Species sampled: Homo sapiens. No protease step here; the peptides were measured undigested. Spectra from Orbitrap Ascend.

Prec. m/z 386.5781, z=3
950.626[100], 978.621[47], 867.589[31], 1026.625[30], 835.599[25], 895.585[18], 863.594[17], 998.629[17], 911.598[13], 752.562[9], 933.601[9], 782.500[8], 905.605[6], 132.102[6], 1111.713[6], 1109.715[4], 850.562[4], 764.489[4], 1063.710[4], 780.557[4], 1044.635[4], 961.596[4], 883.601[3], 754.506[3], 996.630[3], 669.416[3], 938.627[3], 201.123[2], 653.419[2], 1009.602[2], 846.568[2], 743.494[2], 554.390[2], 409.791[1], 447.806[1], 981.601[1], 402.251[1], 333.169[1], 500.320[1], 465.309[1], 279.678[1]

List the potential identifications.
DIRRKLLML 0.99

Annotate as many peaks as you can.
132.102 y1
465.309 y7 2+
669.416 b5
782.500 b6
895.585 b7
1026.625 b8
764.489 b6-H2O
1009.602 b8-NH3
201.123 a2
754.506 a6
867.589 a7
998.629 a8

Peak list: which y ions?
y1 and y7.

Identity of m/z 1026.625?
m/z 1026.625, ion b8, the first 8 residues (DIRRKLLM), charge 1+.

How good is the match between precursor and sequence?
Error +0.9 ppm vs. calculated m/z 386.5778.

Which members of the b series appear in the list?
b5, b6, b7 and b8.